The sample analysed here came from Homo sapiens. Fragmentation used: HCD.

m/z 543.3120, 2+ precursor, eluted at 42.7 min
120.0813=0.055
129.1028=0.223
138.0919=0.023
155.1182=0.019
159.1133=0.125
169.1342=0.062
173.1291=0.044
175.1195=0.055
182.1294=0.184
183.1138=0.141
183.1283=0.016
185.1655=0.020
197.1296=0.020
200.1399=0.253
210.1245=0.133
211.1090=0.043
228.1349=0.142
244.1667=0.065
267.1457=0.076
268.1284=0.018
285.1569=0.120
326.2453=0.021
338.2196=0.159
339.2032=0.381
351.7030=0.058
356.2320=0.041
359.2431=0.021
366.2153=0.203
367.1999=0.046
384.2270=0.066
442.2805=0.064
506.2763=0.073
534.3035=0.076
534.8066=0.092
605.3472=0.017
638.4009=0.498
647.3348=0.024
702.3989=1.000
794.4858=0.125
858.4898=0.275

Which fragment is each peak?
175.1195 = y1 +R, 359.2431 = y3 +AI, 506.2763 = y4 +M[Oxidation], 605.3472 = y5 +V, 702.3989 = y6 +P, 351.7030 = y6^2, 858.4898 = y8 +GV, 228.1349 = b2 +QV, 285.1569 = b3 +G, 384.2270 = b4 +V, 442.2805 = y4-CH4SO, 638.4009 = y6-CH4SO, 794.4858 = y8-CH4SO, 210.1245 = b2-H2O, 211.1090 = b2-NH3, 267.1457 = b3-H2O, 268.1284 = b3-NH3, 366.2153 = b4-H2O, 367.1999 = b4-NH3, 200.1399 = a2, 356.2320 = a4, 534.3035 = p-H2O^2, 169.1342 = int VP-CO, 197.1296 = int VP, 534.8066 = p-H2O^2 13C

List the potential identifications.
QVGVPVM[Oxidation]AIR [99%]

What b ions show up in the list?
b2, b3 and b4.

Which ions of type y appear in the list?
y1, y3, y4, y5, y6 and y8.